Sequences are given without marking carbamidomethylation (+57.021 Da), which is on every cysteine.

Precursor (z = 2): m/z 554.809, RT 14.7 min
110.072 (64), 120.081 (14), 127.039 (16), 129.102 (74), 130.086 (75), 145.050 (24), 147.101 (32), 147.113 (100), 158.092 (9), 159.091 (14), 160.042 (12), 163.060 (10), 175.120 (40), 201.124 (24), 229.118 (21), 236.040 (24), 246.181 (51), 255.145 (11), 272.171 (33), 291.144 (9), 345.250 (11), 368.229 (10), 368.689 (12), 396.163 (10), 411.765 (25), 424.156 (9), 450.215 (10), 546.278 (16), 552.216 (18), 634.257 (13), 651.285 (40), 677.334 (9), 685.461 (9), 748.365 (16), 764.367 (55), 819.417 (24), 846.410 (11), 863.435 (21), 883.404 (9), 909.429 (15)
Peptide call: DGNHQVLVVK (confidence 99%)
Modifications: none
Chemical formula: C48H81N15O15
Cleavages seen: 7 of 9
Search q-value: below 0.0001
Neutral mass: 1107.603 Da
Interpreted peaks: 147.11 is y(1), 130.09 is y(1)-17, 129.10 is y(1)-18, 110.07 is imm. H, 764.37 is b(7), 246.18 is y(2), 651.29 is b(6), 411.77 is y(7)^2, 863.44 is b(8), 552.22 is b(5), 634.26 is b(6)-17, 846.41 is b(8)-17, 345.25 is y(3), 396.16 is a(4), 685.46 is y(6), 424.16 is b(4)

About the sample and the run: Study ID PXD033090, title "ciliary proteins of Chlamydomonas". Organism: Chlamydomonas reinhardtii. The proteins were cleaved with trypsin. Recorded with HCD fragmentation (instrument: Q Exactive HF).